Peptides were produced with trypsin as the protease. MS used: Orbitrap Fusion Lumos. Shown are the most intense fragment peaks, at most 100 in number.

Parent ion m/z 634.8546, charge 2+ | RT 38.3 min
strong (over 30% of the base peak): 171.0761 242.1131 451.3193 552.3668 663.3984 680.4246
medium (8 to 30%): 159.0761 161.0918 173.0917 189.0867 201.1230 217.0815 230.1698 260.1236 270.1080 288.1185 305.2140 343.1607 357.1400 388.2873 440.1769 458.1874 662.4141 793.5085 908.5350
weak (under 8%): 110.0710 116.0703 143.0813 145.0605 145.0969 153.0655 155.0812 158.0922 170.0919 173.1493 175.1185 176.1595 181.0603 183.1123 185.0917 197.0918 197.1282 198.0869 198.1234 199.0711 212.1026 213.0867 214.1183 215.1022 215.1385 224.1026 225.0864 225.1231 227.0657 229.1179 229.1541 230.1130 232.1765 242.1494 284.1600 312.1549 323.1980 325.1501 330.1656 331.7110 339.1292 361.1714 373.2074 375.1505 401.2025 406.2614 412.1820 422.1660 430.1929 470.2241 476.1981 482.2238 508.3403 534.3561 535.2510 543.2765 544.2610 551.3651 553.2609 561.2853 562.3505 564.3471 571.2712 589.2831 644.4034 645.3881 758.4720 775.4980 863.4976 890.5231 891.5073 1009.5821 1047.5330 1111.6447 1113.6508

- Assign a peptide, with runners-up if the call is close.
  TSATDLQTK[TMTpro]
Probability correct: 99%

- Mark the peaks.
  552.37 (y(2)); 451.32 (y(1)); 171.08 (b(2)-H2O); 242.11 (b(3)-H2O); 680.42 (y(3)); 663.40 (y(3)-NH3); 189.09 (b(2)); 270.11 (int ATD-H2O); 217.08 (int TD); 161.09 (a(2)); 305.21 (whole tag); 793.51 (y(4)); 288.12 (int ATD); 662.41 (y(3)-H2O); 260.12 (b(3)); 201.12 (int DL-CO); 458.19 (b(5)-H2O); 908.54 (y(5)); 159.08 (int SA); 173.09 (int AT); 343.16 (b(4)-H2O); 375.15 (int SATD); 476.20 (b(5)); 155.08 (int AT-H2O); 330.17 (int TDL); 534.36 (y(2)-H2O); 242.15 (int LQ); 229.12 (int DL); 361.17 (b(4)); 312.15 (int TDL-H2O); 571.27 (b(6)-H2O); 199.07 (int TD-H2O); 212.10 (int QT-H2O); 1009.58 (y(6)); 145.10 (int AT-CO); 401.20 (int ATDL); 891.51 (y(5)-NH3); 589.28 (b(6)); 230.11 (int QT); 775.50 (y(4)-H2O); 561.29 (a(6)); 890.52 (y(5)-H2O)